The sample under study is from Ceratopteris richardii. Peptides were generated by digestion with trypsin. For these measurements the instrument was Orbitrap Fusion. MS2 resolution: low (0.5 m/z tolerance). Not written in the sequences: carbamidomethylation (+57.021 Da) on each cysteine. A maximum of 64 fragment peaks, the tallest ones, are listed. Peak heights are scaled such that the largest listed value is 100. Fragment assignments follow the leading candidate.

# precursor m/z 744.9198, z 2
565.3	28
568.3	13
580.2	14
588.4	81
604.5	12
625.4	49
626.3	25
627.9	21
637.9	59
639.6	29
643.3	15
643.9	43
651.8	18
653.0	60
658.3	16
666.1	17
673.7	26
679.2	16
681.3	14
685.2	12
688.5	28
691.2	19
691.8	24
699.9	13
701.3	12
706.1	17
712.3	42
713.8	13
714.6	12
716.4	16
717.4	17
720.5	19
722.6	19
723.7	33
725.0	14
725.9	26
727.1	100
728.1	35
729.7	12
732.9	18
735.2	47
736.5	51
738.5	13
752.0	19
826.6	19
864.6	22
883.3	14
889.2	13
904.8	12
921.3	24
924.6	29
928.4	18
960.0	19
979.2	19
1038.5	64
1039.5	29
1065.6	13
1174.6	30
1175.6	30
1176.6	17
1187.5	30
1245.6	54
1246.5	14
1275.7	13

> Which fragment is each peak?
y6 (568.3) | y7 +G (625.4) | y8 +L (738.5) | y9 +W (924.6) | y10 +N (1038.5) | y11 +H (1175.6) | y11^2 (588.4) | y12^2 +V (637.9) | b5 (565.3) | b7 +WL (864.6) | b11 (1174.6) | b12 +A (1245.6) | y7 isotope (626.3) | y10 isotope (1039.5) | y11 isotope (1176.6) | b12 isotope (1246.5)

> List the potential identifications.
TIVHNWLGPGVAPK
Chance of being right: 0.99

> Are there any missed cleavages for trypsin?
Zero.

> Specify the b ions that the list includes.
b5, b7, b11 and b12.

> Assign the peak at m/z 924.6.
You are looking at y9 at m/z 924.6, which corresponds to the last 9 residues (WLGPGVAPK), charge 1+.

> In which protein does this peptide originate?
Beta-hexosaminidase (KP509_04G070400, A0A8T2V0Z8), residues 428 to 441.